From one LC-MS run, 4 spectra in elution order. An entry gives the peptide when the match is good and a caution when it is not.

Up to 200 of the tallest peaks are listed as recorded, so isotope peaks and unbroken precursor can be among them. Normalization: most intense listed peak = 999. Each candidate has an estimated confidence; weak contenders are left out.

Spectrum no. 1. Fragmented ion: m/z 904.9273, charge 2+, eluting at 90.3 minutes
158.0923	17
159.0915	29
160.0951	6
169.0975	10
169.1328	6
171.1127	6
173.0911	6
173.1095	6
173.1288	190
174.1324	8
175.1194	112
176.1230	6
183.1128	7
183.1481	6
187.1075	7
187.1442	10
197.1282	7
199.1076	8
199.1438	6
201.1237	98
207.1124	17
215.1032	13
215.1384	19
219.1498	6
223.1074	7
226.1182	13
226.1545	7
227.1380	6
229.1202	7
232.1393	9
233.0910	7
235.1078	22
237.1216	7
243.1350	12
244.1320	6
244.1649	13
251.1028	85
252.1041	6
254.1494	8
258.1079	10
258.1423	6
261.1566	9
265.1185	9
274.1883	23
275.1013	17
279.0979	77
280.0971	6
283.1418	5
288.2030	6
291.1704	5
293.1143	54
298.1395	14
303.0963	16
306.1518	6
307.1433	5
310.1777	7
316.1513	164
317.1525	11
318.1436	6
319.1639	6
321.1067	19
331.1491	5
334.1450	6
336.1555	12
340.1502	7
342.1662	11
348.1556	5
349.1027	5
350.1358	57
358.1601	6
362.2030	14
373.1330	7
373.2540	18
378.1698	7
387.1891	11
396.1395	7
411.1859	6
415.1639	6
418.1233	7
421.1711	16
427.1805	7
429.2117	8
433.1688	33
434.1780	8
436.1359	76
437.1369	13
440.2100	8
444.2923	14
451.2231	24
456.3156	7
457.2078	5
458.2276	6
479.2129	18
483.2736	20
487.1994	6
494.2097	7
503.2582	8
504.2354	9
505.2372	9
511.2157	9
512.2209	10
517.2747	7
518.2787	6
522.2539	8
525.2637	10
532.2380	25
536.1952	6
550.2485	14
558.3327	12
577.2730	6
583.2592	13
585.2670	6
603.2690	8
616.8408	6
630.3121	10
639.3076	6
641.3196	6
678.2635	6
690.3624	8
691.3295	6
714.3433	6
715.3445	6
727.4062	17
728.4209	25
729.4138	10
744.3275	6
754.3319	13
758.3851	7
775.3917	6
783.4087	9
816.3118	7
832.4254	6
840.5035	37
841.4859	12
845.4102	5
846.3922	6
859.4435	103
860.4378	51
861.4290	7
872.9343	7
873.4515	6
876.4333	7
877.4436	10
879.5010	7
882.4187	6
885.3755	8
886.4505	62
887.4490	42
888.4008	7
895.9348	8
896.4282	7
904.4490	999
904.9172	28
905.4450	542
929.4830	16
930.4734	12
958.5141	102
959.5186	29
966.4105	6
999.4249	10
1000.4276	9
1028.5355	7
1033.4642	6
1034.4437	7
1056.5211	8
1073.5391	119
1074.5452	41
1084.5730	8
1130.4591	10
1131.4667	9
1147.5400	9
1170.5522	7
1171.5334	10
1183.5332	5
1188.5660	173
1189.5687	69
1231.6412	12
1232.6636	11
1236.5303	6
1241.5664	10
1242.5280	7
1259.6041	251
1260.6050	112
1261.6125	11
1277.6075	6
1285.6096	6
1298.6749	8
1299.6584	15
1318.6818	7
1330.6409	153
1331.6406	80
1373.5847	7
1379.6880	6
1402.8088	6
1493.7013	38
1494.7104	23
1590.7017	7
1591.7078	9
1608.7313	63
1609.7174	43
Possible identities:
1) TVDYAADDVN[-17.0265]GFNAVVR 70%
Peaks accounted for: 158.0923 (y1-NH3), 171.1127 (internal AV), 173.1288 (a2), 174.1324 (a2 isotope), 175.1194 (y1), 176.1230 (y1 isotope), 183.1128 (b2-H2O), 187.1075 (internal VD-CO), 199.1438 (internal VV), 201.1237 (b2), 207.1124 (internal YA-CO), 215.1032 (internal VD), 235.1078 (internal YA), 251.1028 (internal DY-CO), 252.1041 (internal DY-CO isotope), 258.1079 (internal AAD), 274.1883 (y2), 279.0979 (internal DY), 298.1395 (b3-H2O), 316.1513 (b3), 317.1525 (b3 isotope), 350.1358 (internal DYA), 373.1330 (internal AADD), 373.2540 (y3), 378.1698 (internal VDY), 421.1711 (internal DYAA), 444.2923 (y4), 451.2231 (a4), 479.2129 (b4), 522.2539 (a5), 532.2380 (b5-H2O), 550.2485 (b5), 558.3327 (y5), 630.3121 (y12^2+), 859.4435 (y8), 958.5141 (y9), 959.5186 (y9 isotope), 1056.5211 (y10-NH3), 1073.5391 (y10), 1074.5452 (y10 isotope), 1170.5522 (y11-H2O), 1171.5334 (y11-NH3), 1188.5660 (y11), 1189.5687 (y11 isotope), 1259.6041 (y12), 1260.6050 (y12 isotope), 1261.6125 (y12 2nd isotope), 1330.6409 (y13), 1331.6406 (y13 isotope), 1493.7013 (y14), 1494.7104 (y14 isotope), 1591.7078 (y15-NH3), 1608.7313 (y15)

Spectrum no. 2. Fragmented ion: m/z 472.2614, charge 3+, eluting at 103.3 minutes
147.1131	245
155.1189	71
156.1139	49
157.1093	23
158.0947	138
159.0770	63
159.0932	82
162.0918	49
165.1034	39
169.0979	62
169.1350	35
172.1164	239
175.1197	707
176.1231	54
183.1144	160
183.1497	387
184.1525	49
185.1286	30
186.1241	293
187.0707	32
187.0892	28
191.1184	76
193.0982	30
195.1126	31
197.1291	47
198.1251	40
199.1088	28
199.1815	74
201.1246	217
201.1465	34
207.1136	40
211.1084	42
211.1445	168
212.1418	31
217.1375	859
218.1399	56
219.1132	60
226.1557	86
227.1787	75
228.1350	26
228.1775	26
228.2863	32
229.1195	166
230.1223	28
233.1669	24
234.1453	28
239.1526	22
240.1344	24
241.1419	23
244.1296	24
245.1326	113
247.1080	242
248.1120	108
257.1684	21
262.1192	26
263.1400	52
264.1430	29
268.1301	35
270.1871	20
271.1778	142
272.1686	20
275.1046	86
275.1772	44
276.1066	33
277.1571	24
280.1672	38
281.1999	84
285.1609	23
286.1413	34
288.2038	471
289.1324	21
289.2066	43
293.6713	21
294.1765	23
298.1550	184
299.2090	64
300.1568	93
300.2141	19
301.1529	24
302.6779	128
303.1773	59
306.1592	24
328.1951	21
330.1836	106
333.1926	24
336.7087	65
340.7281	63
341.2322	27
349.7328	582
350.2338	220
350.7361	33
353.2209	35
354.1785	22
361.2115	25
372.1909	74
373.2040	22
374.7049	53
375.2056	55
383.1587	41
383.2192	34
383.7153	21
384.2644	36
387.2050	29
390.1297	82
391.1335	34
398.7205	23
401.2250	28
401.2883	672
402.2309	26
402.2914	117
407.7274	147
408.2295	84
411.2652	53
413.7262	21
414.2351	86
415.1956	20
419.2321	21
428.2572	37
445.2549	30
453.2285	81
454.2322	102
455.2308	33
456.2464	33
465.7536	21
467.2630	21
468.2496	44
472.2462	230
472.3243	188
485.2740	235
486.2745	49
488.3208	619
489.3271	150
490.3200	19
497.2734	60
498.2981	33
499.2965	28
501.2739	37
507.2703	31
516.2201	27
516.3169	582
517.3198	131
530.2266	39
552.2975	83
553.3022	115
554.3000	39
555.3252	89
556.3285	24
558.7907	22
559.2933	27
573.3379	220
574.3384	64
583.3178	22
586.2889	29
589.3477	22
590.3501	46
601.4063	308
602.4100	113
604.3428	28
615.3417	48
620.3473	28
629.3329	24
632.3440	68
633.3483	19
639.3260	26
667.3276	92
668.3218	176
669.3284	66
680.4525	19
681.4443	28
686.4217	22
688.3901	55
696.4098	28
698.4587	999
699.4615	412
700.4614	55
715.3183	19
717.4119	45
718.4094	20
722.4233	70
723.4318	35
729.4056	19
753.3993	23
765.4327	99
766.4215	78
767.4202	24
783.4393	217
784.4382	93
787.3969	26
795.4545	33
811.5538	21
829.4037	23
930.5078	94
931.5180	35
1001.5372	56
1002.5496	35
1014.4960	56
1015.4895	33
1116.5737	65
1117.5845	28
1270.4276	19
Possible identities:
1) GKIDAFN[-17.0265]LGDLLR 75%
Peaks accounted for: 157.1093 (y1-H2O), 158.0947 (y1-NH3), 169.0979 (b2-NH3), 175.1197 (y1), 176.1231 (y1 isotope), 186.1241 (b2), 199.1088 (b4-NH3^2+), 201.1465 (y3^2+), 268.1301 (internal N[-17.0265]LG), 271.1778 (y2-NH3), 281.1999 (b3-H2O), 286.1413 (internal LGD), 288.2038 (y2), 289.2066 (y2 isotope), 299.2090 (b3), 300.1568 (internal IDA), 300.2141 (b3 isotope), 383.1587 (internal N[-17.0265]LGD), 383.2192 (y7-H2O^2+), 384.2644 (y3-NH3), 401.2883 (y3), 402.2914 (y3 isotope), 414.2351 (b4), 465.7536 (y8^2+), 467.2630 (b5-H2O), 468.2496 (b5-NH3), 485.2740 (b5), 486.2745 (b5 isotope), 501.2739 (y9^2+), 516.3169 (y4), 517.3198 (y4 isotope), 555.3252 (y5-H2O), 556.3285 (y5-H2O isotope), 558.7907 (y10^2+), 559.2933 (y10^2+ isotope), 573.3379 (y5), 574.3384 (y5 isotope), 632.3440 (b6), 633.3483 (b6 isotope), 686.4217 (y6), 765.4327 (y7-H2O), 783.4393 (y7), 784.4382 (y7 isotope), 930.5078 (y8), 931.5180 (y8 isotope), 1001.5372 (y9), 1014.4960 (b10), 1116.5737 (y10), 1117.5845 (y10 isotope)

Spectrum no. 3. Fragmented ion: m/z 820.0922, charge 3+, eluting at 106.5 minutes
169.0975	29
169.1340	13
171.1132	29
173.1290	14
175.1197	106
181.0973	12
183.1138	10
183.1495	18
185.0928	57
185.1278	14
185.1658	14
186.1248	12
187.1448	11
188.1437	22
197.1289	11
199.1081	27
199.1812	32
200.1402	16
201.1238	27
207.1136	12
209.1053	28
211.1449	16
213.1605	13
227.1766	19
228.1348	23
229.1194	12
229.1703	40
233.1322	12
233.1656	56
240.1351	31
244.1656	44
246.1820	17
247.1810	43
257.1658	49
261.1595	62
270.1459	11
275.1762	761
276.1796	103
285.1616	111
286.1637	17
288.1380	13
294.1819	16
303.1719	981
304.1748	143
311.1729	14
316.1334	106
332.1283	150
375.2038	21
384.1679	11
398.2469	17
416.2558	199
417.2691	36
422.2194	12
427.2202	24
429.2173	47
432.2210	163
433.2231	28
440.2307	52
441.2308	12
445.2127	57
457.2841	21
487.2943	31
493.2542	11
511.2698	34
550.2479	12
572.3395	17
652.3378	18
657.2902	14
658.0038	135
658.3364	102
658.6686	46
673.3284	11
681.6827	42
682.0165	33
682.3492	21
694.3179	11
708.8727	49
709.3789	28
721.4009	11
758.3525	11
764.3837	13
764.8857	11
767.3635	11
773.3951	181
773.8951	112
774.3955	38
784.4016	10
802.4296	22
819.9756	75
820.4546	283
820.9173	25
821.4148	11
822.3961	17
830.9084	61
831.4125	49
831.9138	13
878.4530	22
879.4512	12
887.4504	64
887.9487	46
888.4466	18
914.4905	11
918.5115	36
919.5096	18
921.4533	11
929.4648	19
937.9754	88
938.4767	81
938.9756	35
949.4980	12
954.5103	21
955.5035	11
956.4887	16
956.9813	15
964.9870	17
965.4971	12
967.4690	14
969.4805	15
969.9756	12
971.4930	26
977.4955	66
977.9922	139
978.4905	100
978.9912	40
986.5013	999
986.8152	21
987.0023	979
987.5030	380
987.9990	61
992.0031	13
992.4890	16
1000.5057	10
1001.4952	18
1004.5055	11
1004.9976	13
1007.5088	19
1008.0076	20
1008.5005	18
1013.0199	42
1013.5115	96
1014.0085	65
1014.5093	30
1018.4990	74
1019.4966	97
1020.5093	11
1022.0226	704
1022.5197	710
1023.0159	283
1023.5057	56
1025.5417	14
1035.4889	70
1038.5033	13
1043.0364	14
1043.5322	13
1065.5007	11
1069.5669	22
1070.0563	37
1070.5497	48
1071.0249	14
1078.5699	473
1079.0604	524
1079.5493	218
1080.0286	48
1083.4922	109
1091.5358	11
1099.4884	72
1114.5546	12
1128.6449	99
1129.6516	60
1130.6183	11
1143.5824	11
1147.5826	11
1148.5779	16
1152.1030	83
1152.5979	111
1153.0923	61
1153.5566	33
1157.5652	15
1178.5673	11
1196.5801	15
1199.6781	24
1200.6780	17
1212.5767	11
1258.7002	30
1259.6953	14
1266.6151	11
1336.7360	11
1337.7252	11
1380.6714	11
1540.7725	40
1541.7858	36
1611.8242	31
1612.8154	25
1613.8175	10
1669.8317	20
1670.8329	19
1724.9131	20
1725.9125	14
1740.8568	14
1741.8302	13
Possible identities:
1) [+42.0106]-IFIAPTLDENKRPLNFDEQR 80%
Peaks accounted for: 169.0975 (internal AP), 171.1132 (internal PT-CO), 175.1197 (y1), 181.0973 (internal PT-H2O), 183.1495 (internal PL-CO), 185.1278 (internal IA), 199.1081 (internal PT), 200.1402 (internal LN-CO), 201.1238 (internal LD-CO), 211.1449 (internal PL), 228.1348 (internal LN), 229.1194 (internal LD), 233.1656 (internal FI-CO), 261.1595 (internal FI), 270.1459 (internal APT), 275.1762 (a2), 276.1796 (a2 isotope), 285.1616 (b2-H2O), 286.1637 (b2-H2O isotope), 303.1719 (b2), 304.1748 (b2 isotope), 375.2038 (internal LNF), 398.2469 (b3-H2O), 416.2558 (b3), 427.2202 (internal PTLD), 432.2210 (y3), 433.2231 (y3 isotope), 487.2943 (b4), 681.6827 (y17^3+), 682.0165 (y17^3+ isotope), 682.3492 (y17^3+ 2nd isotope), 694.3179 (y5), 708.8727 (y11^2+), 709.3789 (y11^2+ isotope), 764.3837 (y12-H2O^2+), 764.8857 (y12-H2O^2+ isotope), 773.3951 (y12^2+), 773.8951 (y12^2+ isotope), 774.3955 (y12^2+ 2nd isotope), 822.3961 (y13-NH3^2+), 830.9084 (y13^2+), 831.4125 (y13^2+ isotope), 831.9138 (y13^2+ 2nd isotope), 878.4530 (y14-H2O^2+), 887.4504 (y14^2+), 887.9487 (y14^2+ isotope), 888.4466 (y14^2+ 2nd isotope), 921.4533 (y7), 929.4648 (y15-NH3^2+), 937.9754 (y15^2+), 938.4767 (y15^2+ isotope), 938.9756 (y15^2+ 2nd isotope), 977.4955 (y16-H2O^2+), 977.9922 (y16-NH3^2+), 978.4905 (y16-NH3^2+ isotope), 978.9912 (y16-NH3^2+ 2nd isotope), 986.5013 (y16^2+), 987.0023 (y16^2+ isotope), 987.5030 (y16^2+ 2nd isotope), 987.9990 (y16^2+ 3rd isotope), 1013.0199 (y17-H2O^2+), 1013.5115 (y17-NH3^2+), 1014.0085 (y17-NH3^2+ isotope), 1014.5093 (y17-NH3^2+ 2nd isotope), 1018.4990 (y8), 1022.0226 (y17^2+), 1022.5197 (y17^2+ isotope), 1023.0159 (y17^2+ 2nd isotope), 1143.5824 (y19-NH3^2+), 1152.1030 (y19^2+), 1152.5979 (y19^2+ isotope), 1153.0923 (y19^2+ 2nd isotope), 1157.5652 (y9-NH3)

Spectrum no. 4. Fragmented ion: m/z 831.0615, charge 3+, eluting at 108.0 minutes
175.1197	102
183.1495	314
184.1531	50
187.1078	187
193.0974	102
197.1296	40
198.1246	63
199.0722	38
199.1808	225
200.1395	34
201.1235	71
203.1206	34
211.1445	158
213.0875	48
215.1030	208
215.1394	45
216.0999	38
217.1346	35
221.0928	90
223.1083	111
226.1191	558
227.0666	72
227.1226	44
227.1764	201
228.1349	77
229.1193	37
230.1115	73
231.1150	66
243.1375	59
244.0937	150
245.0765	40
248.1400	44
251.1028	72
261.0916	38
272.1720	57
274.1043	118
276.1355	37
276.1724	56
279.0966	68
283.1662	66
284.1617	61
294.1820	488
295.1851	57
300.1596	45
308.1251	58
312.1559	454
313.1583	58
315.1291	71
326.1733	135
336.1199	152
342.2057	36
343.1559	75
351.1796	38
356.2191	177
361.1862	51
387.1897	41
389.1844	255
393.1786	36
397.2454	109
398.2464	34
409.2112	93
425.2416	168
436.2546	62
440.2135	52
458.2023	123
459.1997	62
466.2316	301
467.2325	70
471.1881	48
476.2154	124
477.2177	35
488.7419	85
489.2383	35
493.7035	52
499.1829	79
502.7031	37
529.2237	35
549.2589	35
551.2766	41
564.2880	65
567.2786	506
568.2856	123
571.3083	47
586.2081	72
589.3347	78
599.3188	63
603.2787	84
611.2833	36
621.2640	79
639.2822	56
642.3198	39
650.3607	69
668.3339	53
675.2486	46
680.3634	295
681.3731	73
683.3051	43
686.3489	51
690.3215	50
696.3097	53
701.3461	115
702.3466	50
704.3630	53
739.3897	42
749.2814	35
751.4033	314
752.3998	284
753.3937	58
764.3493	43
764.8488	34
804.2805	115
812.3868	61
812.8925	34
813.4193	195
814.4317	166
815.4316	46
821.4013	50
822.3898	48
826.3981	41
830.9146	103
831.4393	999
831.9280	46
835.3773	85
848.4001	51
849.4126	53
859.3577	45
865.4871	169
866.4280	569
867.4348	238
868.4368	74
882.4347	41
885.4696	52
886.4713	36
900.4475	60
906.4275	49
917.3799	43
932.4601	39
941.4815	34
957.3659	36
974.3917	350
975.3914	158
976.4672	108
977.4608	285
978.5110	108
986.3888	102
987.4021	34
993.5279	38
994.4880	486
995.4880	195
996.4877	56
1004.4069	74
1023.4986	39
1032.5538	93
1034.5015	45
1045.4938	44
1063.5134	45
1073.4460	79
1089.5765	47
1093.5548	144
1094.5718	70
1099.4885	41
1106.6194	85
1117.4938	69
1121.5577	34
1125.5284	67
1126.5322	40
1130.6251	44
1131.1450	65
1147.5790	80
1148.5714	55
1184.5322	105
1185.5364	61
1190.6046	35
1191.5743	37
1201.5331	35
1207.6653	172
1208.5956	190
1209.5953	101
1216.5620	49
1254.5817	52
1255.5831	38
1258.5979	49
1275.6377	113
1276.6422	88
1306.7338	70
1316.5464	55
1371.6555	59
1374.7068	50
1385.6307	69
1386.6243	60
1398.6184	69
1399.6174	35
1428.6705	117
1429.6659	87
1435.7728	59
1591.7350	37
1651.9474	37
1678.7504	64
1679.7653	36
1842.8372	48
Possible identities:
1) HGNDSAAELSLVQDFALHNGAFR and a sodium ion in place of a proton (+21.982 Da), position not fixed by the fragments 40%
Peaks accounted for: 175.1197 (y1), 351.1796 (y6^2+), 459.1997 (b9^2+), 493.7035 (b10-H2O^2+), 502.7031 (b10^2+), 564.2880 (y5), 701.3461 (y6), 702.3466 (y6 isotope), 804.2805 (b8), 885.4696 (y8), 886.4713 (y8 isotope), 917.3799 (b9), 986.3888 (b10-H2O), 1004.4069 (b10), 1032.5538 (y9), 1034.5015 (y19^2+), 1099.4885 (b11-H2O), 1117.4938 (b11), 1147.5790 (y10), 1216.5620 (b12), 1258.5979 (y11-NH3), 1275.6377 (y11), 1276.6422 (y11 isotope), 1374.7068 (y12)

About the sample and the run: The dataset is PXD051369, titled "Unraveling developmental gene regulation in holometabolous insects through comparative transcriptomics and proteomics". Sample from Bombyx mori. Sample details: material: whole animal; time: pupa, day 3 post-pupation; stage: pupa. The peptides come from proteins digested with trypsin. Tandem mass spectra were obtained on Orbitrap Exploris 480 by means of HCD fragmentation.